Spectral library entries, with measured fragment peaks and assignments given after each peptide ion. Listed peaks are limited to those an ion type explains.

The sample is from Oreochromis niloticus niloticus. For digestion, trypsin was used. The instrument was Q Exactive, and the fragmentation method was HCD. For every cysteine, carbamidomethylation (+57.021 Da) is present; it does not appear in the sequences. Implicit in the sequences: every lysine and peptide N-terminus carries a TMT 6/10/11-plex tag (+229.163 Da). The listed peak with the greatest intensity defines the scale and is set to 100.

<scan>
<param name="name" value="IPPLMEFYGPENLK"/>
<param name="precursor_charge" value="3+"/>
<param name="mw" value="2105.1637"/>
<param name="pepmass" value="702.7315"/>
<mz>102.056 104.053 120.081 136.076 155.082 199.108 211.145 227.103 230.171 249.124 261.091 277.119 283.145 284.125 308.197 311.140 315.260 341.146 343.255 376.276 398.168 406.248 406.740 415.253 439.238 440.308 443.764 489.361 568.281 586.378 603.404 622.451 650.446 714.437 715.350 715.424 732.448 781.487 829.500 869.495 882.533 886.522 910.529 1029.605 1049.584 1057.597 1192.664 1220.660 1277.680</mz>
<rel>23 48 100 49 15 13 3 16 39 3 19 2 6 6 8 3 13 9 41 66 3 3 4 16 9 5 3 24 18 4 36 5 57 5 6 5 13 21 29 5 5 32 40 4 9 12 2 3 4</rel>
<annotation>"imm(E)" "imm(M)" "imm(F)" "imm(Y)" "int. GP" "int. PE-CO" "int. PL" "int. PE" "intact tag" "int. EF-CO" "int. ME" "int. EF" "int. FY-CO" "int. GPE" "int. PPL" "int. FY" "a1" "int. PEN" "b1" "y1" "int. GPEN" "y5-H2O^2" "y5-NH3^2" "y5^2" "int. PPLM" "b2" "y6^2" "y2" "int. PPLME" "y3-NH3" "y3" "a4" "b4" "y4-H2O" "int. PPLMEF" "y4-NH3" "y4" "b5" "y5" "y6-NH3" "a6" "y6" "b6" "a7" "y7" "b7" "a8" "b8" "b9"</annotation>
</scan>
Confidence: 0.99

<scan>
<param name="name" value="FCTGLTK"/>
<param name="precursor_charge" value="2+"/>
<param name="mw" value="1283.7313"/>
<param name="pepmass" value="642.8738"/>
<mz>120.081 133.043 230.170 319.106 349.243 376.275 377.238 477.323 509.274 537.269 590.408 610.323 633.868 638.316 647.428 695.338 748.476 780.428 808.422 908.507</mz>
<rel>6 3 100 2 13 26 20 17 7 13 4 5 3 6 12 10 11 6 10 15</rel>
<annotation>"imm(F)" "imm(C(cam))" "intact tag" "int. CTG" "a1" "y1" "b1" "y2" "a2" "b2" "y3" "a3" "precursor-H2O^2" "b3" "y4" "b4" "y5" "a5" "b5" "y6"</annotation>
</scan>
Confidence: 0.99

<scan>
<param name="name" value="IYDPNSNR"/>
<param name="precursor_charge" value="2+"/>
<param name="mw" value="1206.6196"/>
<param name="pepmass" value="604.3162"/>
<mz>112.087 136.076 158.092 175.119 230.170 272.135 315.259 343.254 506.317 569.279 570.262 587.290 621.345 832.440 865.378</mz>
<rel>6 3 5 18 100 4 10 14 6 3 8 76 50 3 4</rel>
<annotation>"imm(R-NH3)" "imm(Y)" "y1-NH3" "y1" "intact tag" "y2-NH3" "a1" "b1" "b2" "y5-H2O" "y5-NH3" "y5" "b3" "b5" "y7"</annotation>
</scan>
Confidence: 0.95

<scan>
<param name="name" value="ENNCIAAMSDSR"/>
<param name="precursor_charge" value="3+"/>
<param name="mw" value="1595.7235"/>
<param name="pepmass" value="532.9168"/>
<mz>102.056 104.053 112.088 115.087 133.043 143.082 158.093 175.119 230.171 245.124 262.152 331.218 359.213 455.247 464.212 473.257 559.304 587.301 595.254 666.289 719.337 737.326 747.331 850.414</mz>
<rel>11 18 11 17 34 5 18 43 47 11 100 8 13 6 15 30 5 36 15 25 20 50 33 5</rel>
<annotation>"imm(E)" "imm(M)" "imm(R-NH3)" "int. AA-CO" "imm(C(cam))" "int. AA" "y1-NH3" "y1" "intact tag" "y2-NH3" "y2" "a1" "b1" "b2-H2O" "y4" "b2" "a3" "b3" "y5" "y6" "a4" "y7" "b4" "y8"</annotation>
</scan>
Confidence: 0.99